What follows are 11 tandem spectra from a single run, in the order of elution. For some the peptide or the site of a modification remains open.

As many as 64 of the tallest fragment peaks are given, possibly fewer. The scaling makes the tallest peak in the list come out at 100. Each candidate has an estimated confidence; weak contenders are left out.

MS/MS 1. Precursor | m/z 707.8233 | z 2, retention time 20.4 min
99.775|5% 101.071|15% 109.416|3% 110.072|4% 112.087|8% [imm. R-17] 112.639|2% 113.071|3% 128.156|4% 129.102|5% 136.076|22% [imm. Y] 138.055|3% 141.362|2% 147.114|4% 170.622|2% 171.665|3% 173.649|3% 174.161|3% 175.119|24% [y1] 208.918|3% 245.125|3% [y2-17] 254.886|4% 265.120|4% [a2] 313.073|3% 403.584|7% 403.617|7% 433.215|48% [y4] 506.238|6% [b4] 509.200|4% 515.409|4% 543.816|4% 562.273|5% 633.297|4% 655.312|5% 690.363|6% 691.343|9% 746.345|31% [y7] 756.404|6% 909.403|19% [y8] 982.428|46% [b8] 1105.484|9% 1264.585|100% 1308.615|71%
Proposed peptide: YEGRYPTDGNSR, good, 90%
Modifications: none
Formula: C59H87N19O22
Protein's organism: Schistosoma mansoni

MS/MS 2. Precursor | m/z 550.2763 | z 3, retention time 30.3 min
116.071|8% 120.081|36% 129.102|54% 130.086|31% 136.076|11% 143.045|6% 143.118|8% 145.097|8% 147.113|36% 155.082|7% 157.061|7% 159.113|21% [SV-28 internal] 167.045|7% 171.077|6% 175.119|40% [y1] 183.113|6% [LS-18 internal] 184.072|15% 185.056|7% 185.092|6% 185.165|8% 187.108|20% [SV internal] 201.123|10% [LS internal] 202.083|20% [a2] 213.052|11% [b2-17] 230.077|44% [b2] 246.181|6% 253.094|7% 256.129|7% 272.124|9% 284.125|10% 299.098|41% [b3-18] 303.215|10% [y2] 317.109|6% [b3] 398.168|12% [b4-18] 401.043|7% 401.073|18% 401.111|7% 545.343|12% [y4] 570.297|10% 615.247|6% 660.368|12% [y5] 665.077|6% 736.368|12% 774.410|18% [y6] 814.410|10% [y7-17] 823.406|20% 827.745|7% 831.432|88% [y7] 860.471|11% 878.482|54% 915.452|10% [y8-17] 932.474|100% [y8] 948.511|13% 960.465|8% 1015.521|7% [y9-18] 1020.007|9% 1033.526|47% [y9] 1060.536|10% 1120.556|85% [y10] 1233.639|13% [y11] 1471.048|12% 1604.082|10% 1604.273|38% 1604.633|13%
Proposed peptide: NDSVLSTTGNDEIKR, firm, 99%
Modifications: none
Formula: C66H113N21O28
Protein's organism: Schistosoma mansoni

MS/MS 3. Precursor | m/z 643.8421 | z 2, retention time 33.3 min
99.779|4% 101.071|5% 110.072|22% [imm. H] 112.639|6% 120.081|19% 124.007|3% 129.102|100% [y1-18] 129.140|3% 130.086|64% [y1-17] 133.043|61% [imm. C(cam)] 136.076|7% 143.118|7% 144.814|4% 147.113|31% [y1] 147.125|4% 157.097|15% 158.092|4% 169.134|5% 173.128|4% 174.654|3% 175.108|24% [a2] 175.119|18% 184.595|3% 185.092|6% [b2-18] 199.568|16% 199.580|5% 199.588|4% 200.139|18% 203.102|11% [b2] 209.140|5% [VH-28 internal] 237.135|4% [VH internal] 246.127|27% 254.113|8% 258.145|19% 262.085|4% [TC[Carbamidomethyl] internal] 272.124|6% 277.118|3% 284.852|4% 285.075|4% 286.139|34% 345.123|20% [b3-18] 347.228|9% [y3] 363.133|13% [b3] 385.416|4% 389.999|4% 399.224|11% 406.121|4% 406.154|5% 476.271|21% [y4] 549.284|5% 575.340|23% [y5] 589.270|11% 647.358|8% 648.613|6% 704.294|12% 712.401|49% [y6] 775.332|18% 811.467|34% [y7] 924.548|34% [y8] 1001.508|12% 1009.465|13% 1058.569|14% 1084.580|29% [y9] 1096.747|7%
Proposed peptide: TTC[Carbamidomethyl]IVHVESIK, firm, 99%
Modifications: carbamidomethylation on C3
Formula: C55H95N15O18S
Protein's organism: Schistosoma mansoni

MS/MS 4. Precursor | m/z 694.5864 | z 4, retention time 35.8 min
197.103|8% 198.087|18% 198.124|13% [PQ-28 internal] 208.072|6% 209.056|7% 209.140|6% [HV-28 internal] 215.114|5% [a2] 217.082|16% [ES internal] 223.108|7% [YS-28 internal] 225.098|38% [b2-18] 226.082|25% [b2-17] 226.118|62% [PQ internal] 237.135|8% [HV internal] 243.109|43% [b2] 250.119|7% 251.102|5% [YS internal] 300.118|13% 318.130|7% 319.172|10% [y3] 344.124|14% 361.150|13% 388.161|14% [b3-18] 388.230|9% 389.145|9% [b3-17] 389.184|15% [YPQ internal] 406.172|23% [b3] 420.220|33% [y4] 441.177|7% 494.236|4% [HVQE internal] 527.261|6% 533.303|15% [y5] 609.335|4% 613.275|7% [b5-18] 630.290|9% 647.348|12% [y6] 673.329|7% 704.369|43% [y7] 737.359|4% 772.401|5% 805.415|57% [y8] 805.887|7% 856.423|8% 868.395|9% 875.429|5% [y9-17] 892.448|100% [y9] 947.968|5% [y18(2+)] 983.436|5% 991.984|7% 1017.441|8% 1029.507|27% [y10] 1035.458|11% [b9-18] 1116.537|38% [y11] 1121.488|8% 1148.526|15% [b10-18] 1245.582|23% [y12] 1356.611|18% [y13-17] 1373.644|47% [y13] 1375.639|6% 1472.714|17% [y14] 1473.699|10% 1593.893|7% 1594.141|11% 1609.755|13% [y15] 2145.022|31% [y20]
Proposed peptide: QNYPQYSATIHVQESHSTGNITSGR, good, 90%
Modifications: none
Formula: C117H179N37O42

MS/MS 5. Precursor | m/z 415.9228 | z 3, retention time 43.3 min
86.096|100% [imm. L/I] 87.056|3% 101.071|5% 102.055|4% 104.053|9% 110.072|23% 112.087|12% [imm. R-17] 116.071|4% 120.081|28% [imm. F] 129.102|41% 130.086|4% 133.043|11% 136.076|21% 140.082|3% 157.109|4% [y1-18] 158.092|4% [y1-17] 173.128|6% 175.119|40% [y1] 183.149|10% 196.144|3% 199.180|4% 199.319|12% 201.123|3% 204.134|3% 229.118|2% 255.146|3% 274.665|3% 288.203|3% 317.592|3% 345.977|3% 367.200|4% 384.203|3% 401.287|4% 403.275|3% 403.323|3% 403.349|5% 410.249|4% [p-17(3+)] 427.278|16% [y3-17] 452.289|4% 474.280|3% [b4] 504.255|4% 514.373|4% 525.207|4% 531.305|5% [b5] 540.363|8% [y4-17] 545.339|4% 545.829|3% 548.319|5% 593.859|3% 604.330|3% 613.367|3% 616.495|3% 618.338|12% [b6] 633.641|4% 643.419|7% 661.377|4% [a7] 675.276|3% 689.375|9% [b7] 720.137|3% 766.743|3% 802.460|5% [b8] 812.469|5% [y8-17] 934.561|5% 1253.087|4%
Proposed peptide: RLFGGSALLRR, firm, 99%
Modifications: none
Formula: C55H96N20O13
Protein's organism: Schistosoma mansoni

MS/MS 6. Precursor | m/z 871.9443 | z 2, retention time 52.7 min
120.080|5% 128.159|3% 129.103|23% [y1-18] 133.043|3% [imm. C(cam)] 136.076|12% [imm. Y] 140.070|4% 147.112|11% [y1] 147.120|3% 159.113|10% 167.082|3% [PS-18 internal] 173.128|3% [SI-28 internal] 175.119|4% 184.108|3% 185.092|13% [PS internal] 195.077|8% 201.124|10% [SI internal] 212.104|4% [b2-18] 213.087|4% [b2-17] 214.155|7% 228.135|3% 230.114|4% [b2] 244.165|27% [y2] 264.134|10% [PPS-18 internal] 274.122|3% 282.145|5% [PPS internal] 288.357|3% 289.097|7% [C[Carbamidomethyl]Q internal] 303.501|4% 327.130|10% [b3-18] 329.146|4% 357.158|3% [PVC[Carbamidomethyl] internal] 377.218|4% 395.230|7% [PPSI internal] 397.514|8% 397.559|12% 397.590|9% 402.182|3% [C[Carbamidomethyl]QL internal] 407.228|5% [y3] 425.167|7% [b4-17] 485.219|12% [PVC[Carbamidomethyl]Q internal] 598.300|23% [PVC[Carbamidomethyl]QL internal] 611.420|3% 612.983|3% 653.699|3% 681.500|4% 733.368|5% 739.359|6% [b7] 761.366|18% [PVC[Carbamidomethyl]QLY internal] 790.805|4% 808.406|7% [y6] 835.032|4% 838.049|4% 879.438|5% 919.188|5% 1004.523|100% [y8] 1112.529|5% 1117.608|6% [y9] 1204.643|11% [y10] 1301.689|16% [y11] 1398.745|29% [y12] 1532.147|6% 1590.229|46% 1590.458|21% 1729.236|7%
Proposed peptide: QTDPPSIPVC[Carbamidomethyl]QLYPK, firm, 99%
Modifications: carbamidomethylation on C10
Formula: C78H123N19O24S
Protein's organism: Schistosoma mansoni

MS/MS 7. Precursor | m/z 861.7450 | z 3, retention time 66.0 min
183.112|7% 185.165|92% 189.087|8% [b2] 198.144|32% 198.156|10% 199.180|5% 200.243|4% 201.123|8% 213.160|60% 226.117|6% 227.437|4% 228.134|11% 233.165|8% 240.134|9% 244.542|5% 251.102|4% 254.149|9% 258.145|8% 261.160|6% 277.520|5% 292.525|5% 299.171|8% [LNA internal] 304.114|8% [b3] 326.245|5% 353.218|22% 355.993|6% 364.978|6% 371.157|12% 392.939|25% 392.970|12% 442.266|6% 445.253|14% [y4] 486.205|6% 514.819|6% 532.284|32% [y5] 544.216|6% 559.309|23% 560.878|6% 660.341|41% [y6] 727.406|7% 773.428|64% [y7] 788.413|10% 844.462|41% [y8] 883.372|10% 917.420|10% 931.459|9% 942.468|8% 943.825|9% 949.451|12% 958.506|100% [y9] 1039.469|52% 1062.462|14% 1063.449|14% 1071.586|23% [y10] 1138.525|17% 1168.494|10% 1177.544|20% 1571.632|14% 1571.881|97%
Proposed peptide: TSDFEDKLDDAQFLNALQSGVNR, good, 90%
Modifications: none
Formula: C110H171N31O41

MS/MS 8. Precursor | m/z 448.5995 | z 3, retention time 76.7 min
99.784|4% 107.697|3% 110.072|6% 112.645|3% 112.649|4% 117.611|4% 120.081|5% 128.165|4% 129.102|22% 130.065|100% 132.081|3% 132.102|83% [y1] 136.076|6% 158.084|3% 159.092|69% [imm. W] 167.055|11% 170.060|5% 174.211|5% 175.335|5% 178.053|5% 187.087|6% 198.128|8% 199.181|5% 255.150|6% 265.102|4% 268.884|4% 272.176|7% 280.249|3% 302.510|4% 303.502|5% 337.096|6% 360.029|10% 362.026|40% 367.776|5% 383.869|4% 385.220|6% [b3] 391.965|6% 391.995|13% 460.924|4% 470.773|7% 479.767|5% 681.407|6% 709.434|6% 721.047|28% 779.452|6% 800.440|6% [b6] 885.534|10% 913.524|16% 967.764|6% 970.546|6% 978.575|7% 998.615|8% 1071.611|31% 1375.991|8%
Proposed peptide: IRDKTWWLLL, good, 90%
Modifications: none
Formula: C66H102N16O14
Protein's organism: Schistosoma mansoni

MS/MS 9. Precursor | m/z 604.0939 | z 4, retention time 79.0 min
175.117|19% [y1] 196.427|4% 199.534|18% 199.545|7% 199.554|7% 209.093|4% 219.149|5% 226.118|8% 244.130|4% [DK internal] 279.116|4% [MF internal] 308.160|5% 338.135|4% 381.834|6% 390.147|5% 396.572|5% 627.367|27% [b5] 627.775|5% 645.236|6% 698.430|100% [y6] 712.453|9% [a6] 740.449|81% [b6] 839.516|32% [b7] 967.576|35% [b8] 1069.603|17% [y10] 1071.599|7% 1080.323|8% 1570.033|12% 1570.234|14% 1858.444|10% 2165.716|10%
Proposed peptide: [Acetyl]-MLRLALVQMFVGADKPANIKR, good, 90%
Modifications: acetylation on the N-terminus
Formula: C108H185N31O27S2
Protein's organism: Schistosoma mansoni

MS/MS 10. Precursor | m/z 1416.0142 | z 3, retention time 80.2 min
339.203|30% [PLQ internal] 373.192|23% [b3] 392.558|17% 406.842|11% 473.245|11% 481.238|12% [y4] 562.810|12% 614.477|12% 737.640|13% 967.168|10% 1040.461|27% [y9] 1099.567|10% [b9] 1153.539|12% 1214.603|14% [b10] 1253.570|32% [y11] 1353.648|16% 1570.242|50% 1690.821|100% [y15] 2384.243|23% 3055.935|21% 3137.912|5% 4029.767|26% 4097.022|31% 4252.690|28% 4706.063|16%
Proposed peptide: C[Carbamidomethyl]LVEQIDKIDETYQLNSMFDLPLQVNVSSEQQGYNK, tentative, 60% or anything else, tentative, 40%

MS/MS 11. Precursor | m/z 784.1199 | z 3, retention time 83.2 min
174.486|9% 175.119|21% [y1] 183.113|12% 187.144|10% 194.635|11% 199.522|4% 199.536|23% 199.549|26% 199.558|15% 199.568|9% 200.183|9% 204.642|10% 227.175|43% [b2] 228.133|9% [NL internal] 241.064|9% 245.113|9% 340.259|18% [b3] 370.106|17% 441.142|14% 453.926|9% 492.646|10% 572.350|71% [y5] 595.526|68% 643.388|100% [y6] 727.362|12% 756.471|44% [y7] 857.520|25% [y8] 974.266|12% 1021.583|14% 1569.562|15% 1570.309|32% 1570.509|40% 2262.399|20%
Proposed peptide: IILLYSKDDGVLYTIAGNLLR, good, 90%
Modifications: none
Formula: C109H180N26O31

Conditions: Organism of origin: Schistosoma mansoni. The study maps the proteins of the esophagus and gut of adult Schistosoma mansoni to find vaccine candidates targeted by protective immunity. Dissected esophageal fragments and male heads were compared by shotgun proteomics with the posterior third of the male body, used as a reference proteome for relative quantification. Experimental condition: material: esophageal fragment; time: adult, 45 days after mouse infection. Proteins were proteolysed with trypsin.